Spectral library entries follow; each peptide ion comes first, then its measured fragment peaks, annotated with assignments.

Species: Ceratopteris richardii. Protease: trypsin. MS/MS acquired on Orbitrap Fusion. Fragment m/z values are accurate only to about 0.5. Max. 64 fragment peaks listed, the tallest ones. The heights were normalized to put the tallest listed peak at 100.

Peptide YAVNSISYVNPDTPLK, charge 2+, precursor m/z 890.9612
613.36 11
630.36 12 b(6)-H2O
631.33 13 b(6)-NH3
670.41 47 y(6)
691.14 11
695.47 11
700.23 10
702.26 12
730.66 10
731.58 28
741.68 18
749.33 16
784.35 48 y(7)
785.59 24
807.56 10
809.61 11 y(15)(2+)
810.52 11
815.92 13
827.04 18
829.55 16
830.44 10
838.22 11
838.87 10
843.46 10
848.55 10
849.59 16
851.72 11
852.35 27
853.30 12
856.10 42
856.82 12
857.98 19
859.04 12
860.99 18
863.29 21
864.45 34
865.57 17
866.75 68
867.40 42
868.33 12
869.29 12
872.67 55
873.37 82
874.39 11
876.04 50
878.93 18
881.65 56 parent-H2O(2+)
882.31 12
883.51 18 y(8)
917.29 9
997.12 15
1017.74 22
1046.57 24 y(9)
1097.69 10
1111.50 17 b(10)
1133.60 100 y(10)
1134.69 24 y(10) M+1
1246.64 13 y(11)
1333.82 14 y(12)
1334.70 10 y(12) M+1
1424.53 14
1425.58 12
1447.65 11 y(13)
1448.78 9 y(13) M+1
Confidence in the match: almost certain